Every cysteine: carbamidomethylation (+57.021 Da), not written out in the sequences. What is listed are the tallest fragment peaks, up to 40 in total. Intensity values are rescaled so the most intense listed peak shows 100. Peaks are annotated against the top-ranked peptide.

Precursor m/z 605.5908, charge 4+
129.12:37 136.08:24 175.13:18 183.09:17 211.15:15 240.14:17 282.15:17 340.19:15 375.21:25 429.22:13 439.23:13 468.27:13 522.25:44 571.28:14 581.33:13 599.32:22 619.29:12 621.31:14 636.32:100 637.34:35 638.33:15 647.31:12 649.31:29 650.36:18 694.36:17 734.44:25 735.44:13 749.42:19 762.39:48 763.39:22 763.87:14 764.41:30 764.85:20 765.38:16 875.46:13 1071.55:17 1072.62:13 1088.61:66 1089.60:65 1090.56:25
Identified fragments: 175.13 y_1, 375.21 y_3, 522.25 y_4, 636.32 y_5, 749.42 y_6, 1088.61 y_9, 211.15 b_2, 599.32 b_6, 762.39 b_7, 875.46 b_8, 619.29 y_5-NH3, 1071.55 y_9-NH3, 581.33 b_6-H2O, 183.09 a_2, 734.44 a_7, 136.08 imm Y, 637.34 y_5 13C, 763.39 b_7 13C, 1072.62 y_9-NH3 13C
Shortlist:
* IPIAFGYIQAEKPELINFTVR | high
Molecular formula: C115H179N27O30; Mass error: +1.2 ppm; Matched intensity: 56%; Backbone bonds with an ion: 10 of 20; Source protein: Aminopeptidase N (Tery_0295, Q119P9); Residues: 499-519; Observed mass: 2418.334 Da; Order taken from the database: I1-P2, I3-G6, Q9-K12, P13-L15, T19-V20

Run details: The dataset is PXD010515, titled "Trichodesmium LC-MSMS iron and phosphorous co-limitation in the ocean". Taxon: Trichodesmium erythraeum IMS101. Conditions of this sample: strain: IMS101. Protease: trypsin. Note that the instrument was Orbitrap Fusion. Fragment m/z values are accurate only to about 0.5.